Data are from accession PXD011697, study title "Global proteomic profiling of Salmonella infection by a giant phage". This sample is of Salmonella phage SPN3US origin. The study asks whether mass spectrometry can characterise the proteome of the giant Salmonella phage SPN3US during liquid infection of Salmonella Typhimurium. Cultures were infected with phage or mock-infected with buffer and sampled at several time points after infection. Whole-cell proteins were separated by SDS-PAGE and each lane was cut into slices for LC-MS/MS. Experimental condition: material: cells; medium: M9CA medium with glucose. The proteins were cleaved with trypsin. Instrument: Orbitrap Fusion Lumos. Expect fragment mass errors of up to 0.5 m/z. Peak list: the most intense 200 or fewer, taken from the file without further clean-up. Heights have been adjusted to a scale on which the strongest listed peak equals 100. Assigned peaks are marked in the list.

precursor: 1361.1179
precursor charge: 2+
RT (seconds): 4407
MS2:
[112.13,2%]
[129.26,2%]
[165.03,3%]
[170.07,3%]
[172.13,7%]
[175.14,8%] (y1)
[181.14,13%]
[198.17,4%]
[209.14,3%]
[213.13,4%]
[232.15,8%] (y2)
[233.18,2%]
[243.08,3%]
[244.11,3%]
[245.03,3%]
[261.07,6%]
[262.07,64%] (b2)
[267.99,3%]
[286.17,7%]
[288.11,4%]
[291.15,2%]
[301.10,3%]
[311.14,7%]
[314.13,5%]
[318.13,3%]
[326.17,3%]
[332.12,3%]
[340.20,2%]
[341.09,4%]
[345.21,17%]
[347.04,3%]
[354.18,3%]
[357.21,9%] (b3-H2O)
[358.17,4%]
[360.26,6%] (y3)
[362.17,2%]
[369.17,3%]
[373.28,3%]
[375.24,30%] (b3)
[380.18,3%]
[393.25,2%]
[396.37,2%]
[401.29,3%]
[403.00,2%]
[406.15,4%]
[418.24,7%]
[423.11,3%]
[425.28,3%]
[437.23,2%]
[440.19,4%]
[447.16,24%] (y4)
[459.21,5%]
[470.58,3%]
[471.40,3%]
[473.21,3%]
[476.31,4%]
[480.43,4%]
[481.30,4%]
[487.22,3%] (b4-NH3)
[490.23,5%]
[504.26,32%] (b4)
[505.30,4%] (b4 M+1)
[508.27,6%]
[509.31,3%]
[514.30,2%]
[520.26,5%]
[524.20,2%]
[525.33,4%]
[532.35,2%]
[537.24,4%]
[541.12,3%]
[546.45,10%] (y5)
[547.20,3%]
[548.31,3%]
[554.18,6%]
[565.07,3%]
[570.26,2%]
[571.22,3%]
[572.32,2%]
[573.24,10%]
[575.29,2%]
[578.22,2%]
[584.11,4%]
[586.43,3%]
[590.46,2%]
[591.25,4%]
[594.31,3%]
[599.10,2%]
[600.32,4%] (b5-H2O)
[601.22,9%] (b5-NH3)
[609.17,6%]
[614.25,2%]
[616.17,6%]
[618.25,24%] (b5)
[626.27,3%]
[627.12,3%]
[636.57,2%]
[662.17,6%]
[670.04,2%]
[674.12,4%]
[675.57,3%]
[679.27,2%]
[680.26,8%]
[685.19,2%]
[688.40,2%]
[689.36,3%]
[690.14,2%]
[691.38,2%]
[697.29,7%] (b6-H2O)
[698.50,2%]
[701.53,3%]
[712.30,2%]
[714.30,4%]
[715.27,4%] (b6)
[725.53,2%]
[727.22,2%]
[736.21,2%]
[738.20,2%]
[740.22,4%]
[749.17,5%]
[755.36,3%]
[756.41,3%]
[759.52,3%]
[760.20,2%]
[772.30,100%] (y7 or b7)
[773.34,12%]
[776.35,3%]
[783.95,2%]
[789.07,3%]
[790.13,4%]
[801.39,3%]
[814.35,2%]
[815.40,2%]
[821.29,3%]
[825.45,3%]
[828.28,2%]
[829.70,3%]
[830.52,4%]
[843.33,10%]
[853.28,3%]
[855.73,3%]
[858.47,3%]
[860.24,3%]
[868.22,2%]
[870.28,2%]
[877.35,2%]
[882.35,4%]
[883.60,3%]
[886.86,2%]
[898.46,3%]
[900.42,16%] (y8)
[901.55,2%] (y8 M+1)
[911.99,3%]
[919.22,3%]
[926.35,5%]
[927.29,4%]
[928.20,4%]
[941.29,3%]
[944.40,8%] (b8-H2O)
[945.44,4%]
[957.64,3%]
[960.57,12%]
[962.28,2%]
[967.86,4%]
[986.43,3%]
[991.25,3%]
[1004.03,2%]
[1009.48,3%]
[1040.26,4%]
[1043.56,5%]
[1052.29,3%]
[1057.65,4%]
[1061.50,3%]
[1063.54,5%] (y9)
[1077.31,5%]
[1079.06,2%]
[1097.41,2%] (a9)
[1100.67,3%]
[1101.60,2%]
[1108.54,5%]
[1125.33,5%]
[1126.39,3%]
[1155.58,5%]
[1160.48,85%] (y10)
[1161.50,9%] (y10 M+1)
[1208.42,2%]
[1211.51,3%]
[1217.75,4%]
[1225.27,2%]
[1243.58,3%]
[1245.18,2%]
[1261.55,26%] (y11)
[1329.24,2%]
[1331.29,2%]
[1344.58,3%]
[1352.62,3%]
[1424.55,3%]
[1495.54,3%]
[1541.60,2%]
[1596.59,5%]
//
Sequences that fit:
  NM(ox)LENPGW(kyn)YTAYTPYQPEVSQGR | fairly high, 85%
Modifications: oxidation on M2 and oxidation to kynurenine on W8 | Monoisotopic mass: 2720.2177 Da | Matched intensity: 44% | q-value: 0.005 | Neutral mass: 2720.221 Da